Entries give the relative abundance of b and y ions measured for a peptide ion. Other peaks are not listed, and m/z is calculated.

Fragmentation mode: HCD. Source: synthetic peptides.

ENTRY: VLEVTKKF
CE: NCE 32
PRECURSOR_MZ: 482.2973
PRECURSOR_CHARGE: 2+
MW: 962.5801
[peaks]
166.09 / 11 <y1>
213.16 / 66 <b2>
294.18 / 30 <y2>
342.20 / 22 <b3>
422.28 / 16 <y3>
432.76 / 33 <y7²⁺>
523.32 / 22 <y4>
622.39 / 38 <y5>
751.43 / 100 <y6>
864.52 / 33 <y7>

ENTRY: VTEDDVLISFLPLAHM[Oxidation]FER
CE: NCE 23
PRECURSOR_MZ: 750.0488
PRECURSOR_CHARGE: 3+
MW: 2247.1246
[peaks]
175.12 / 4 <y1>
201.12 / 43 <b2>
330.17 / 2 <b3>
445.19 / 7 <b4>
508.75 / 17 <y8²⁺>
560.22 / 14 <b5>
565.29 / 7 <y9²⁺>
638.83 / 14 <y10²⁺>
659.29 / 14 <b6>
682.34 / 52 <y11²⁺>
735.32 / 5 <y5>
738.89 / 56 <y12²⁺>
772.37 / 10 <b7>
795.43 / 72 <y13²⁺>
806.36 / 2 <y6>
844.96 / 22 <y14²⁺>
885.46 / 6 <b8>
902.48 / 17 <y15²⁺>
959.99 / 41 <y16²⁺>
1016.50 / 25 <y8>
1024.51 / 100 <y17²⁺>
1075.04 / 32 <y18²⁺>
1129.58 / 2 <y9>
1363.68 / 4 <y11>

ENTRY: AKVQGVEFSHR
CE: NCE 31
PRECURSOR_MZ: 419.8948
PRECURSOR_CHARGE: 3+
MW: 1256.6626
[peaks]
156.59 / 10 <y2²⁺>
175.12 / 54 <y1>
200.11 / 11 <y3²⁺>
200.14 / 23 <b2>
273.64 / 18 <y4²⁺>
299.21 / 8 <b3>
312.18 / 35 <y2>
338.16 / 8 <y5²⁺>
387.70 / 2 <y6²⁺>
399.21 / 100 <y3>
416.21 / 9 <y7²⁺>
427.27 / 3 <b4>
480.24 / 5 <y8²⁺>
484.29 / 17 <b5>
529.77 / 9 <y9²⁺>
546.28 / 85 <y4>
583.36 / 9 <b6>
593.82 / 6 <y10²⁺>
675.32 / 65 <y5>
712.40 / 7 <b7>
774.39 / 6 <y6>
831.41 / 38 <y7>
859.47 / 1 <b8>
959.47 / 3 <y8>

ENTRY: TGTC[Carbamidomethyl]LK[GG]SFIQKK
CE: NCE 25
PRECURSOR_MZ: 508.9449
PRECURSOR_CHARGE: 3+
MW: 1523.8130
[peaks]
147.11 / 8 <y1>
159.08 / 27 <b2>
260.12 / 5 <b3>
275.21 / 5 <y2>
332.21 / 2 <y5²⁺>
375.73 / 5 <y6²⁺>
388.19 / 3 <b6²⁺>
403.27 / 9 <y3>
420.15 / 5 <b4>
496.80 / 17 <y7²⁺>
505.24 / 3 <b8²⁺>
516.35 / 14 <y4>
533.24 / 5 <b5>
553.34 / 18 <y8²⁺>
633.36 / 60 <y9²⁺>
663.42 / 12 <y5>
683.88 / 100 <y10²⁺>
712.39 / 90 <y11²⁺>
750.45 / 26 <y6>
775.38 / 3 <b6>
992.59 / 1 <y7>

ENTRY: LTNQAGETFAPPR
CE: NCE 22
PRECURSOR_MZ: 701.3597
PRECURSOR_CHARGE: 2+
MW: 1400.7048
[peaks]
215.14 / 6 <b2>
272.17 / 5 <y2>
329.18 / 4 <b3>
369.22 / 100 <y3>
440.26 / 17 <y4>
457.24 / 12 <b4>
528.28 / 20 <b5>
537.27 / 3 <y10²⁺>
585.30 / 4 <b6>
587.33 / 11 <y5>
594.29 / 29 <y11²⁺>
644.82 / 8 <y12²⁺>
688.38 / 18 <y6>
714.34 / 5 <b7>
815.39 / 3 <b8>
817.42 / 6 <y7>
874.44 / 59 <y8>
945.48 / 40 <y9>
962.46 / 5 <b9>
1033.49 / 35 <b10>
1073.54 / 12 <y10>
1187.58 / 10 <y11>

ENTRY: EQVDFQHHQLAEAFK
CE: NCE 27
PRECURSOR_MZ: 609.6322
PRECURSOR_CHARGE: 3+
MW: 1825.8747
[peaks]
147.11 / 9 <y1>
258.11 / 18 <b2>
294.18 / 5 <y2>
357.18 / 2 <b3>
365.22 / 7 <y3>
472.25 / 6 <y8²⁺>
494.26 / 3 <y4>
540.78 / 19 <y9²⁺>
565.30 / 6 <y5>
604.81 / 10 <y10²⁺>
678.35 / 40 <y11²⁺>
731.84 / 2 <b12²⁺>
735.86 / 97 <y12²⁺>
767.36 / 3 <b13²⁺>
785.39 / 100 <y13²⁺>
806.44 / 6 <y7>
840.89 / 7 <b14²⁺>
849.42 / 1 <y14²⁺>
943.50 / 6 <y8>
1080.56 / 2 <y9>

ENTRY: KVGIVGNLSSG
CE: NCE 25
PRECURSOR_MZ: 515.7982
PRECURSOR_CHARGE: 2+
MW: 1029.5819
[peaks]
163.07 / 100 <y2>
228.17 / 5 <b2>
250.10 / 34 <y3>
285.19 / 2 <b3>
334.71 / 6 <b7²⁺>
363.19 / 6 <y4>
391.25 / 13 <b8²⁺>
398.28 / 32 <b4>
434.77 / 19 <b9²⁺>
477.23 / 2 <y5>
478.28 / 7 <b10²⁺>
497.34 / 38 <b5>
534.25 / 15 <y6>
633.32 / 21 <y7>
668.41 / 34 <b7>
781.49 / 74 <b8>
803.43 / 4 <y9>
868.53 / 92 <b9>